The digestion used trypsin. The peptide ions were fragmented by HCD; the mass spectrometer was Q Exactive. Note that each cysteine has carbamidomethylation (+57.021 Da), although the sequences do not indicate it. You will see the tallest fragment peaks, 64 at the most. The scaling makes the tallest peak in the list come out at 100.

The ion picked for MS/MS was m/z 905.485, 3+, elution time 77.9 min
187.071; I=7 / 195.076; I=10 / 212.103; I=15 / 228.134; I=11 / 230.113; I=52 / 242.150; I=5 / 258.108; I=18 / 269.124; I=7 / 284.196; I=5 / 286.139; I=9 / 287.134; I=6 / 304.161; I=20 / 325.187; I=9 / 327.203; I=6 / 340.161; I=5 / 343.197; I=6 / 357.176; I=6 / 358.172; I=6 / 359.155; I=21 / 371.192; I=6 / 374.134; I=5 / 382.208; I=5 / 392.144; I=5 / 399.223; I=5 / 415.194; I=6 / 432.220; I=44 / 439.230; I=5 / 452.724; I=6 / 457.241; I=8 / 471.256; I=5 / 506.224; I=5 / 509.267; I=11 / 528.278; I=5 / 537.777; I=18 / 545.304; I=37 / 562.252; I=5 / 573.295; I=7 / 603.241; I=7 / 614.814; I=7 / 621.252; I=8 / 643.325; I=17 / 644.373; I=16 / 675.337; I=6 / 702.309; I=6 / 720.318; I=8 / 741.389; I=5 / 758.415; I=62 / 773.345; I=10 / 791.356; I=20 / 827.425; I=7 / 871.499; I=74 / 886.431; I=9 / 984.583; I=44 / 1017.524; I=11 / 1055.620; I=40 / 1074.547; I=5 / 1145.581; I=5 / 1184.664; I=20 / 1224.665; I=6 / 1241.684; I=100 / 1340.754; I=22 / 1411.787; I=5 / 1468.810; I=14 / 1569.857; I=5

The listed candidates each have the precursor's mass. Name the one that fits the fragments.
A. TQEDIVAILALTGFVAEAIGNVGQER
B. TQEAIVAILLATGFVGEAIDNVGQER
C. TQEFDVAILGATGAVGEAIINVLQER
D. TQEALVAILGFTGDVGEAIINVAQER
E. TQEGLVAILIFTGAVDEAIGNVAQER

Which one? C, TQEFDVAILGATGAVGEAIINVLQER. In terms of matched b and y ions, the counts are 4 for A, 4 for B, 23 for C, 4 for D and 4 for E.

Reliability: 99%
Assignments: 1241.684 (y(11)); 871.499 (y(7)); 758.415 (y(6)); 230.113 (b(2)); 432.220 (y(3)); 984.583 (y(8)); 1055.620 (y(9)); 545.304 (y(4)); 1340.754 (y(12)); 359.155 (b(3)); 791.356 (b(7)); 304.161 (y(2)); 1184.664 (y(10)); 258.108 (internal QE); 644.373 (y(5)); 212.103 (b(2)-H2O); 1468.810 (y(14)); 1017.524 (b(9)); 228.134 (internal IN); 773.345 (b(7)-H2O); 286.139 (internal DVA); 886.431 (b(8)-H2O); 720.318 (b(6)); 621.252 (b(5)); 603.241 (b(5)-H2O); 187.071 (internal GE); 327.203 (internal INV); 371.192 (internal LQE); 343.197 (internal LGAT); 702.309 (b(6)-H2O); 357.176 (internal AVGE); 415.194 (y(3)-NH3); 1224.665 (y(11)-NH3); 287.134 (y(2)-NH3); 506.224 (b(4)); 1145.581 (b(11)); 242.150 (internal LQ); 1411.787 (y(13)); 1569.857 (y(15)); 528.278 (y(4)-NH3); 741.389 (y(6)-NH3); 284.196 (internal VAI); 1074.547 (b(10)); 392.144 (internal EFD); 399.223 (internal DVAI); 374.134 (internal EFD-H2O)